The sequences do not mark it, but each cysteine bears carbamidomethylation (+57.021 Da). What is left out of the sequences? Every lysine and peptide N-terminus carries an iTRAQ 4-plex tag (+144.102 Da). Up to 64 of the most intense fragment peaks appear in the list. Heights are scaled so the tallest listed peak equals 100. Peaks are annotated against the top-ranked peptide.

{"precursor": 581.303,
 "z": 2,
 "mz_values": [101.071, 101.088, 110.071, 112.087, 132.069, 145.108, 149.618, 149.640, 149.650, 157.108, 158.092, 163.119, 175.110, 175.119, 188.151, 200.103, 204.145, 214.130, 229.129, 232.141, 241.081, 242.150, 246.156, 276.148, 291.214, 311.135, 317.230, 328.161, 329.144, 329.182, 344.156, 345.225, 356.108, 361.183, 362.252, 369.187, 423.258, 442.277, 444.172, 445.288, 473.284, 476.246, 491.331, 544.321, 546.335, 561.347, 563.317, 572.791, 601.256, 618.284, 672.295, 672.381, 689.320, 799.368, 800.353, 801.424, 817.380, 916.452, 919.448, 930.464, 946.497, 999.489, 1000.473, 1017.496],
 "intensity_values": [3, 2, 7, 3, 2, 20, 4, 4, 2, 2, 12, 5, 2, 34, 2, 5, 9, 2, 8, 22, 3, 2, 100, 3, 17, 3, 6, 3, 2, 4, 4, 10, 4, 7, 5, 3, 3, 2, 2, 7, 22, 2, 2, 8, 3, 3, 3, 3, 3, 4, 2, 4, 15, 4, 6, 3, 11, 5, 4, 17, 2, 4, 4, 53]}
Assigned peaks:
y1	175.119
y2	246.156
y3	361.183
y5	618.284
y6	689.320
y7	817.380
y8	930.464
b1	232.141
b2	345.225
b3	473.284
b4	544.321
b5	672.381
b6	801.424
b7	916.452
y1-H2O	157.108
y1-NH3	158.092
y2-NH3	229.129
y3-NH3	344.156
y5-NH3	601.256
y6-NH3	672.295
y7-H2O	799.368
y7-NH3	800.353
a1	204.145
a2	317.230
a3	445.288
precursor-NH3^2	572.791
internal QA	200.103
internal LQ	242.150
internal AQE-H2O	311.135
internal QAQ	328.161
internal AQE	329.144
internal AQED	444.172
imm. Q	101.071
imm. R-NH3	112.087
whole tag	145.108
Best hit: SLQAQEDAR - 0.99
Mods: only the fixed ones
Molecular formula: C44[13C]3H80N15[15N]O18
Share of listed intensity explained: 70%
Bond coverage: 8 of 8
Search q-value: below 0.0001
Source protein: Mitochondria-eating protein (Spata18, Q0P557)
Residues: 174-182
Taxon: Mus musculus
Precursor neutral mass: 1160.591 Da

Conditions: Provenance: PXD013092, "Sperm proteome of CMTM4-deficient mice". Species sampled: Mus musculus. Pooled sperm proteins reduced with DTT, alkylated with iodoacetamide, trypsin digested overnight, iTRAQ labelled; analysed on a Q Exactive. The sample: material: sperm; itraq mix: Cmtm4 knockout and wild type. Protease: trypsin. Analysis was carried out on Q Exactive.